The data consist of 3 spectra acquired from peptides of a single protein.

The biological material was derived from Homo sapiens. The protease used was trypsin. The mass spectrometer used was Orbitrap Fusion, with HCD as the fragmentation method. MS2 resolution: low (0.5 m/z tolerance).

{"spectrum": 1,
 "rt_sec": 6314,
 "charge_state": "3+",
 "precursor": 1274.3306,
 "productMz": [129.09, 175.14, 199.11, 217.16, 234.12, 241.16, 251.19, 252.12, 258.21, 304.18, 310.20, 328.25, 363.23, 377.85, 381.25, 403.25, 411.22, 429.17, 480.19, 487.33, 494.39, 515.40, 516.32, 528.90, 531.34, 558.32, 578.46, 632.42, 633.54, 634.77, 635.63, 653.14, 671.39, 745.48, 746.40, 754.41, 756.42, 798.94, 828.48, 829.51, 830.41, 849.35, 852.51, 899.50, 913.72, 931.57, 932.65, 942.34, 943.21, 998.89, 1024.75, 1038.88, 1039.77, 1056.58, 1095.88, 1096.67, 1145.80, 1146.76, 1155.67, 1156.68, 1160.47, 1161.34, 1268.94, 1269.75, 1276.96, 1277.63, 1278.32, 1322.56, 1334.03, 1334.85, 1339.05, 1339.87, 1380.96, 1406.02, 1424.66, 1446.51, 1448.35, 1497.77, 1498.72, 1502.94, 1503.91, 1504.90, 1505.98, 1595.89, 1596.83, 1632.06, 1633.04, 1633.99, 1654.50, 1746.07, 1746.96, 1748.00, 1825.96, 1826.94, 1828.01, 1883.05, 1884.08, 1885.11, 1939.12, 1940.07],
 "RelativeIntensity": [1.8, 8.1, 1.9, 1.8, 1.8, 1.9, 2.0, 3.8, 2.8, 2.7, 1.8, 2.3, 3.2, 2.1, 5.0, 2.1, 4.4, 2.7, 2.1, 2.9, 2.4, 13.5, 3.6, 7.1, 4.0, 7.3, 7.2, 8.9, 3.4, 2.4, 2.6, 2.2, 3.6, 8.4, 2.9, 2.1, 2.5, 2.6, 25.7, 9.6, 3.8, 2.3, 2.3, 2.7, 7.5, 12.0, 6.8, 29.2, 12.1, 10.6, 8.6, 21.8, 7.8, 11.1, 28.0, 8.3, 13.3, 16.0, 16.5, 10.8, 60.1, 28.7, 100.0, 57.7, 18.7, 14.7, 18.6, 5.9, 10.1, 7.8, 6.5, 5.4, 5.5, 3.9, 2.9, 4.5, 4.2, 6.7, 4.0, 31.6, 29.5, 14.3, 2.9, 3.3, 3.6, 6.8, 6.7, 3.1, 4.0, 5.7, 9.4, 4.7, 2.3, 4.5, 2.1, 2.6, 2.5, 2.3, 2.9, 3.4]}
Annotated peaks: 1160.47: b21++, 1502.94: y12+, 1503.91: y12+ 13C, 942.34: y15++, 1095.88: b20++, 828.48: b8+, 1038.88: b19++, 1276.96: y21++, 1155.67: b11+, 515.40: b5+, 1145.80: y9+, 931.57: y7+, 1056.58: b10+, 1156.68: b11+ 13C, 998.89: y16++ or y25+++, 1334.03: y22++, 829.51: b8+ 13C, 632.42: y5+, 745.48: y6+, 175.14: y1+, 578.46: b11++, 528.90: b10++, 1632.06: y13+, 932.65: y7+ 13C, 1633.04: y13+ 13C, 1746.07: y14+, 531.34: y4+, 516.32: b5+ 13C, 1940.07: b18+ 13C, 633.54: y5+ 13C, 1595.89: b15+, 746.40: y6+ 13C, 487.33: a5+, 1939.12: b18+, 258.21: b2+, 304.18: y2+, 1883.05: y15+, 1884.08: y15+ 13C, 1825.96: b17+, 403.25: y3+
Hits:
1. TRGSIPTDVEVLPTETEIHNEPFLTLWLTQVER (0.99)

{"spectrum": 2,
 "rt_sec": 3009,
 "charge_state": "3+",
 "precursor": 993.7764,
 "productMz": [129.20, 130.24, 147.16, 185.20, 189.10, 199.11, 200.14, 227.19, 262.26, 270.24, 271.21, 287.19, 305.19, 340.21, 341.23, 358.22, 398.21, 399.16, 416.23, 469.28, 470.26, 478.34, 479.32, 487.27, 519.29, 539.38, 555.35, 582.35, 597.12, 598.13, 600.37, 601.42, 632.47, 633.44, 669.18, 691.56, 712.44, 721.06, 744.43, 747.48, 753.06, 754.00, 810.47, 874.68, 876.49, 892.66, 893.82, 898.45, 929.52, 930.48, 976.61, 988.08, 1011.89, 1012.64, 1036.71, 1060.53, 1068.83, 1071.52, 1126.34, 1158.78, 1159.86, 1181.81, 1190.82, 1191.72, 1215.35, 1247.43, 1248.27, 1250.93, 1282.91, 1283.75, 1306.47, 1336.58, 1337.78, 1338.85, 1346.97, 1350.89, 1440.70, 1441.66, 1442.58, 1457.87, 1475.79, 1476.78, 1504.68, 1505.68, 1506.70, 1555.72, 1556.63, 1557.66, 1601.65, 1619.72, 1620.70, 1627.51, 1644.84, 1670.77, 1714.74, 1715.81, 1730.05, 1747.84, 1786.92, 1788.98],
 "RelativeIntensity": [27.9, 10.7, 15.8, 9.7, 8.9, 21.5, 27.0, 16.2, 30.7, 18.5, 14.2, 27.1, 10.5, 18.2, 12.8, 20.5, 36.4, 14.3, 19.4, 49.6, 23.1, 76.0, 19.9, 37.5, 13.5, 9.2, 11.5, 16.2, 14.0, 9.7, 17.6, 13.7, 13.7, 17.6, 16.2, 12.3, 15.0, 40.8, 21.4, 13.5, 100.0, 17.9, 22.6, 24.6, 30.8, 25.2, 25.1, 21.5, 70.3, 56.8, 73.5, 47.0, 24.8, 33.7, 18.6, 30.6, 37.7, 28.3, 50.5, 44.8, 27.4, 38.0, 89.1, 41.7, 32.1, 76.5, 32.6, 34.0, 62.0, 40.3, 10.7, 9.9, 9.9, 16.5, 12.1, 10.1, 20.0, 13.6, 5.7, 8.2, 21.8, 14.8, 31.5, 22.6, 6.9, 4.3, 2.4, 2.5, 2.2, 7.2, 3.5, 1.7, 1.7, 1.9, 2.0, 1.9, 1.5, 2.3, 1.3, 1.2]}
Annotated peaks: 753.06: y14++, 1190.82: y22++, 1247.43: y23++, 478.34: y4+, 976.61: y18++, 1282.91: y24++, 1126.34: y21++, 469.28: b5-H2O+, 988.08: prec-H2O+++, 1068.83: y20++, 487.27: b5+, 398.21: b4-H2O+, 1504.68: y14+, 262.26: y2+, 1071.52: y9+, 129.20: y1-H2O+, 1011.89: y19++, 874.68: y16++, 810.47: y15++, 1505.68: y14+ 13C, 1475.79: b14+, 199.11: b2-H2O+, 898.45: y25+++, 479.32: y4+ 13C, 416.23: b4+, 270.24: b3-H2O+, 600.37: b6+, 633.44: y11++, 582.35: b6-H2O+, 147.16: y1+, 712.44: y6+ or b7-NH3+, 1476.78: b14+ 13C, 632.47: y17+++, 1346.97: y25++, 1350.89: b26-H2O++, 1336.58: y12+, 189.10: a2+ or y3++, 1619.72: y15+, 1555.72: b15-NH3+, 1620.70: y15+ 13C, 1556.63: b15-NH3+ 13C, 1747.84: y16+, 1601.65: y15-H2O+, 1714.74: b17+, 1715.81: b17+ 13C
Hits:
1. ESAQAIEDLAGFKDPAAGHTEESM(+15.99)TDDK (0.99)

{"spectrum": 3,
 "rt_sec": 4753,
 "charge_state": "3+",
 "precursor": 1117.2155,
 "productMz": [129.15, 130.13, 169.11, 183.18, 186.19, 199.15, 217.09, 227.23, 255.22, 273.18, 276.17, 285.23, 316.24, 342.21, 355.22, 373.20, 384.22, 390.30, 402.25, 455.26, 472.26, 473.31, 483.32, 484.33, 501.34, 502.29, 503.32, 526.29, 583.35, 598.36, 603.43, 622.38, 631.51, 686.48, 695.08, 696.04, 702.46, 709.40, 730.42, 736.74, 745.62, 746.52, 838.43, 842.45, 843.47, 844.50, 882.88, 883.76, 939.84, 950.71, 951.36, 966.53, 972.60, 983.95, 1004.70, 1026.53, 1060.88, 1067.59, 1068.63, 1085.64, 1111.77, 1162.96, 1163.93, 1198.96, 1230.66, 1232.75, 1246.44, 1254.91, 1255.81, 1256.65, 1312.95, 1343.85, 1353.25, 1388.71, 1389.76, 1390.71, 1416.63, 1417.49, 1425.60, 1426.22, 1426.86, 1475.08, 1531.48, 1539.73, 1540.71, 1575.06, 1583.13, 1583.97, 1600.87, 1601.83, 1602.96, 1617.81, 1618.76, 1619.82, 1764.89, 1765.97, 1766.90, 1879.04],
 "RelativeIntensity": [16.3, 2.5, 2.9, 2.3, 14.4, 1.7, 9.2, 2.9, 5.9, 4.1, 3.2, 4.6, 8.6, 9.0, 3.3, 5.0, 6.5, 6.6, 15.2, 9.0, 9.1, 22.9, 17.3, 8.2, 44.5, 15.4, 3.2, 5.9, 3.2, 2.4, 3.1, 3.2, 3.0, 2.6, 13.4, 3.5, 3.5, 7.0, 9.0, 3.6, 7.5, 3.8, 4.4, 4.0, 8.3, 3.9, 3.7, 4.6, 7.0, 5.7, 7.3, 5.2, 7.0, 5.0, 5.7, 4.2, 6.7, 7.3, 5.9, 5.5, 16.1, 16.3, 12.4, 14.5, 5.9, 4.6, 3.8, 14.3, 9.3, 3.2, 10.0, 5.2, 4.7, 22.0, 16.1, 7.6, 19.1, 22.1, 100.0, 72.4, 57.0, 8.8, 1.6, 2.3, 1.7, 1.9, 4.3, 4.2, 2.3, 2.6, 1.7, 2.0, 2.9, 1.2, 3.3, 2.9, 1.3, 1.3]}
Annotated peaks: 1425.60: y25++, 501.34: b5+, 473.31: y4-H2O+ or a5+, 1388.71: y12+, 1416.63: y25-H2O++ or y25-NH3++, 483.32: b5-H2O+, 129.15: y1-H2O+, 1162.96: y20++, 1389.76: y12+ 13C, 502.29: b5+ 13C, 402.25: b4+, 186.19: b2+, 1254.91: y22++, 695.08: y12++, 1475.08: y26++, 745.62: y13++, 1067.59: y9+, 972.60: b18-H2O++, 939.84: y16++, 1060.88: y18++, 390.30: y3+, 384.22: b4-H2O+, 1230.66: b12+, 1068.63: y9+ 13C, 255.22: b3-H2O+, 966.53: y8+, 1343.85: b13+, 373.20: y3-NH3+, 838.43: y7+, 1583.13: y28++, 1026.53: b10+, 273.18: b3+, 842.45: b8+, 882.88: y15++, 1764.89: y15+, 276.17: y2+, 622.38: y5+, 169.11: b2-NH3+, 1765.97: y15+ 13C, 1601.83: y14-NH3+ 13C, 598.36: b6+, 1600.87: y14-NH3+, 1617.81: y14+
Hits:
1. GKSEVPEDLAGFIELFQTPSHTKESMTNEK (0.99)

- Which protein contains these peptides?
  Proliferation marker protein Ki-67 (MKI67, P46013).